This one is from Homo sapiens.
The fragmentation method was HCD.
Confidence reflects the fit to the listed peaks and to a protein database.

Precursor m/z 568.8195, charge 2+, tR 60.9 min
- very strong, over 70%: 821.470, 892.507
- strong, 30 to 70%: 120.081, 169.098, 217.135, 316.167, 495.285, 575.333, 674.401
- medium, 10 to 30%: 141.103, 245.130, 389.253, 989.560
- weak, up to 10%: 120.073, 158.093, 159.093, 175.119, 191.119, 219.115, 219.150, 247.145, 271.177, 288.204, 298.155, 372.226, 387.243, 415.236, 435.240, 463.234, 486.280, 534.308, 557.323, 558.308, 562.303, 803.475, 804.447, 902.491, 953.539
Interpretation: FPAFVWTLR
Confidence in the match: confident, 99%
Lower-ranked matches: none in contention
PTMs: none
Molecular formula: C58H81N13O11
Protein match: Guanylate-binding protein 2 (GBP2, P32456)
Protein's organism: Homo sapiens
Order taken from the database: none
What each peak is:
m/z 120.081: imm(F)
m/z 141.103: internal PA-CO
m/z 158.093: y1-NH3
m/z 159.093: imm(W)
m/z 169.098: internal PA
m/z 175.119: y1
m/z 191.119: internal AF-CO
m/z 217.135: a2
m/z 219.115: internal AF
m/z 219.150: internal FV-CO
m/z 245.130: b2
m/z 247.145: internal FV
m/z 271.177: y2-NH3
m/z 288.204: y2
m/z 298.155: b3-H2O
m/z 316.167: b3
m/z 372.226: y3-NH3
m/z 389.253: y3
m/z 415.236: internal PAFV
m/z 435.240: a4
m/z 463.234: b4
m/z 486.280: y8-H2O++
m/z 495.285: y8++
m/z 534.308: a5
m/z 557.323: y4-H2O
m/z 558.308: y4-NH3
m/z 562.303: b5
m/z 575.333: y4
m/z 674.401: y5
m/z 804.447: y6-NH3
m/z 821.470: y6
m/z 892.507: y7
m/z 989.560: y8